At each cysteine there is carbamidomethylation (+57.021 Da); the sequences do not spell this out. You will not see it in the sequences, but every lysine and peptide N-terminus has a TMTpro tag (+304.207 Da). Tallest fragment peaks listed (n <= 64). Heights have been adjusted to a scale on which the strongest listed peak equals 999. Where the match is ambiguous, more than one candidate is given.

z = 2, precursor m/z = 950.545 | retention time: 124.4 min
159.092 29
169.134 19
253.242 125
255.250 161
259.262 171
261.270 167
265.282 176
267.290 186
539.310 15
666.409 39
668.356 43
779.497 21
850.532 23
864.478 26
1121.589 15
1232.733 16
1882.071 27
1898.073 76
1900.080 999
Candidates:
1. AYEPVWAIGTGK (probable)
Formula: C77[13C]14H140N16[15N]4O23
Peptide ends: one end was not made by the enzyme
Matched peaks:
159.092: immonium W
539.310: b2
666.409: y4
668.356: b3
779.497: y5
850.532: y6
864.478: b5
1121.589: b7
1232.733: y9
1900.080: prec

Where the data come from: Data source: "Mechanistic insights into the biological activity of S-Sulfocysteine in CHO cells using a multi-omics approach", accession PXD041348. The sample is from Cricetulus griseus. Digestion enzyme: trypsin. MS used: timsTOF Pro.